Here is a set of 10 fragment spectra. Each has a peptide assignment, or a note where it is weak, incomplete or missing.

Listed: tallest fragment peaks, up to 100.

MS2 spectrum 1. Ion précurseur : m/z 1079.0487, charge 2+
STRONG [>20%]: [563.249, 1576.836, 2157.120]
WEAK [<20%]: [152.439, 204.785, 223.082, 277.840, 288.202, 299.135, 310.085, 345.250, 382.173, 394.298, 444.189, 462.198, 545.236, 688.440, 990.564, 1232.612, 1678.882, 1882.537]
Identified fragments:
345.250: y3 +VVK
688.440: y6 +IMV
990.564: y9 +NST
1576.836: y14
299.135: b4-H2O
462.198: b5-H2O
563.249: b6-H2O
Possible identities: {"GTGTYTPEFNVNSTIMVVVK": "60%"}

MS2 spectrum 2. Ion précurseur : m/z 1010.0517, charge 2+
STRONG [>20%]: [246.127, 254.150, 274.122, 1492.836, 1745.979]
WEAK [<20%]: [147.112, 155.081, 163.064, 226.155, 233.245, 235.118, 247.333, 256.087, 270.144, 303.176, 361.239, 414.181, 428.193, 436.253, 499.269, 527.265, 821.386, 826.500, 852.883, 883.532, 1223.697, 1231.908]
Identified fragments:
147.112: y1 +K
361.239: y3 +IT
826.500: y8
1223.697: y12
1492.836: y15 +PAT
1745.979: y18 +PGV
274.122: b2 +C(+57.02)I
428.193: b4 +PG
527.265: b5 +V
246.127: a2
499.269: a5
155.081: int(PG)
226.155: int(KP)
254.150: int(PGV)
270.144: int(PAT)
Possible identities: {"C(+57.02)IPGVPATPDGKPTPAVITK": "90%"}
PTMs: carbamidomethylation on C1 | Theoretical neutral mass: 2018.0870 Da

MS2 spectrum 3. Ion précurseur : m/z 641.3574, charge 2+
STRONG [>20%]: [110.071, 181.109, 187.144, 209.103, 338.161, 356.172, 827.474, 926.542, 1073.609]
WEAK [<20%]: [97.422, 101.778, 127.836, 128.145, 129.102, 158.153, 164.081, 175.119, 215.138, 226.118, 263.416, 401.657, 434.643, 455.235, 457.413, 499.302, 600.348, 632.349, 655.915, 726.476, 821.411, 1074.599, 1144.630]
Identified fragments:
175.119: y1 +R
499.302: y4 +PQV
600.348: y5 +T
827.474: y7 +NI
926.542: y8 +V
1073.609: y9 +F
209.103: b2 +HA
356.172: b3 +F
455.235: b4 +V
338.161: b3-H2O
181.109: a2
632.349: p-H2O²⁺
187.144: int(IT-CO)
215.138: int(IT)
226.118: int(PQ)
110.071: imm. H
Possible identities: {"HAFVNITPQVR": "99%"}
PTMs: none | Theoretical neutral mass: 1280.6990 Da

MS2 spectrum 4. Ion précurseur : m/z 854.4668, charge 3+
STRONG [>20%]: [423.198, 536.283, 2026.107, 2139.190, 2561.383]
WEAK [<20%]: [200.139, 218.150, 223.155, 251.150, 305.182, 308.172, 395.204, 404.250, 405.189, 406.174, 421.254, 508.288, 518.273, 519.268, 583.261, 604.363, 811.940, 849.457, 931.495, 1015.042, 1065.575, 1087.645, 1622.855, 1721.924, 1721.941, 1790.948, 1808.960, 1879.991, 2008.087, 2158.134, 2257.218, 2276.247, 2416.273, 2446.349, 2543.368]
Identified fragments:
218.150: y2 +AK
305.182: y3 +S
404.250: y4 +V
604.363: y6 +SI
1087.645: y10
2026.107: y18
2139.190: y19 +L
2276.247: y20 +H
2446.349: y22 +GL
423.198: b4
536.283: b5 +L
2158.134: b19
2257.218: b20 +V
200.139: y2-H2O
2008.087: y18-H2O
405.189: b4-H2O
518.273: b5-H2O
395.204: a4
508.288: a5
2561.383: p
223.155: int(LH-CO)
251.150: int(LH)
308.172: int(GLH)
421.254: int(GLHL)
583.261: int(PANYH)
Possible identities: {"DGLHLPANYHLKDRDVLSIVSAK": "90%"}
PTMs: none | Theoretical neutral mass: 2560.3762 Da

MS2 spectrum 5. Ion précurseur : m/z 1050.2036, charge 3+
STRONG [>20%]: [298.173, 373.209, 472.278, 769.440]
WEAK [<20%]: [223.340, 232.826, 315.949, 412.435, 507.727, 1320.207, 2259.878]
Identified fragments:
373.209: y3 +PEK
472.278: y4 +V
769.440: y7 +PSI
Possible identities: {"EELTTPTGAALLANLAEGSVDYYPSIVPEK": "60%"}

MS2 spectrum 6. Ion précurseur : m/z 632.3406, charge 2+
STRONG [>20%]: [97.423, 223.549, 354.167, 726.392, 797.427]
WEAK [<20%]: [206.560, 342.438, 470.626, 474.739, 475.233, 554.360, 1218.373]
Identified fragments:
726.392: y6
797.427: y7 +A
354.167: b3 +(-17.03)-QLE
Possible identities: {"(-17.03)-QLELAGFTVFR": "90%"}
PTMs: cyclisation to pyroglutamate on the N-terminus | Theoretical neutral mass: 1262.6659 Da

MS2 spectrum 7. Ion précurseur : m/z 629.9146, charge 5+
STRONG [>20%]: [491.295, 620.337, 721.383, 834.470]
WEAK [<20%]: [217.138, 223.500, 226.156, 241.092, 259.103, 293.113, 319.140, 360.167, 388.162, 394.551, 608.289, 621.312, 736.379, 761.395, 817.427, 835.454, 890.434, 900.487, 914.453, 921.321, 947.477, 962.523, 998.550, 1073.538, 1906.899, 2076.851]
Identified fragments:
491.295: y4
620.337: y5 +E
721.383: y6 +T
834.470: y7 +I
962.523: y8 +Q
259.103: b4
241.092: b4-H2O
388.162: b5-H2O
226.156: int(PK)
293.113: int(EY)
319.140: int(GGFG)
Possible identities: {"GSGGFGGSYGPKPVETGKEYEVQITETSRK": "60%"}

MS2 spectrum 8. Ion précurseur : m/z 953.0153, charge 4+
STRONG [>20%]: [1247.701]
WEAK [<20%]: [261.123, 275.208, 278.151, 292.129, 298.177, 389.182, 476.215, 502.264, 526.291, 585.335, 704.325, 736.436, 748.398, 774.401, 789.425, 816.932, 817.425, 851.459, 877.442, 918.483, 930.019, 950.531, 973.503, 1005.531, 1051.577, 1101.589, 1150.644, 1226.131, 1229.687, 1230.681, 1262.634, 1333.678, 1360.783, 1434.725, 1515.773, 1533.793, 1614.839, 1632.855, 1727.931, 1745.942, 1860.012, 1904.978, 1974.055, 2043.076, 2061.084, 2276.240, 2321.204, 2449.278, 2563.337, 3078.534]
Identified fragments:
275.208: y2 +KK
736.436: y6
851.459: y7 +D
950.531: y8 +V
1051.577: y9 +T
526.291: y9²⁺
1150.644: y10 +V
1247.701: y11 +P
1360.783: y12 +I
2276.240: y20
585.335: b5
748.398: b6 +Y
877.442: b7 +E
1005.531: b8 +K
1262.634: b10 +QE
1333.678: b11 +A
1434.725: b12 +T
1533.793: b13 +V
1632.855: b14 +V
816.932: b14²⁺
1745.942: b15 +L
930.019: b16²⁺ +L
1974.055: b17 +D
2061.084: b18 +S
2321.204: b20 +PY
774.401: b20³⁺
2449.278: b21 +Q
1229.687: y11-H2O
1230.681: y11-NH3
1515.773: b13-H2O
1614.839: b14-H2O
1727.931: b15-H2O
2043.076: b18-H2O
261.123: int(PY)
292.129: int(YQ)
298.177: int(PVT)
389.182: int(PYQ)
476.215: int(SPYQ)
502.264: int(PYQI)
Possible identities: {"ITRVDYEKQEATVVLLDSPYQIPVTVDANYLKK": "99%"}
PTMs: none | Theoretical neutral mass: 3808.0299 Da

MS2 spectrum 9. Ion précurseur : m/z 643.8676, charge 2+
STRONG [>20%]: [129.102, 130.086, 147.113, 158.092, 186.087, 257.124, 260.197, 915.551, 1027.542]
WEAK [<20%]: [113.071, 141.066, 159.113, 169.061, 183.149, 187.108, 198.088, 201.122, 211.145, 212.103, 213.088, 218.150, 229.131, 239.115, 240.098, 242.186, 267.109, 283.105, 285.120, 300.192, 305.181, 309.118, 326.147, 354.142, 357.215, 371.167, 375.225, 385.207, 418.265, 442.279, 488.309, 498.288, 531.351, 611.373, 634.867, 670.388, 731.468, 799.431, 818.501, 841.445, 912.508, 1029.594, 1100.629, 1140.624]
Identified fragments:
147.113: y1 +K
260.197: y2 +L
375.225: y3 +D
488.309: y4 +L
1100.629: y9
187.108: b2 +SV
442.279: b4 +VR
670.388: b6 +ID
799.431: b7 +E
912.508: b8 +L
1027.542: b9 +D
1140.624: b10 +L
129.102: y1-H2O
130.086: y1-NH3
242.186: y2-H2O
357.215: y3-H2O
159.113: a2
634.867: p-H2O²⁺
Possible identities: {"SVVRIDELDLK": "99%"}
PTMs: none | Theoretical neutral mass: 1285.7242 Da

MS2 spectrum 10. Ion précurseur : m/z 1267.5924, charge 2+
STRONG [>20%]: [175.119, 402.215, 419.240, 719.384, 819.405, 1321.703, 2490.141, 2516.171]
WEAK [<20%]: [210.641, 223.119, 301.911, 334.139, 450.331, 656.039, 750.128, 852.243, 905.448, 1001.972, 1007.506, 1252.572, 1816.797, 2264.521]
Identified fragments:
175.119: y1 +R
419.240: y3 +PF
719.384: y6 +VSN
905.448: y8 +GE
1321.703: y11 +RLF
819.405: y14²⁺ +NSD
1001.972: y17²⁺ +YSD
402.215: y3-NH3
334.139: int(FGE)
Possible identities: {"TSTIEYSDNSDRLFGEVSNPFR": "90%"}
PTMs: none | Theoretical neutral mass: 2533.1721 Da

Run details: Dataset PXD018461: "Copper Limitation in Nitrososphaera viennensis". The material is from Nitrososphaera viennensis EN76. The digest was prepared with trypsin. The instrument used was Q Exactive Plus. Peaks come from MaxQuant's processed lists, in which most multiply charged fragments are given as 1+.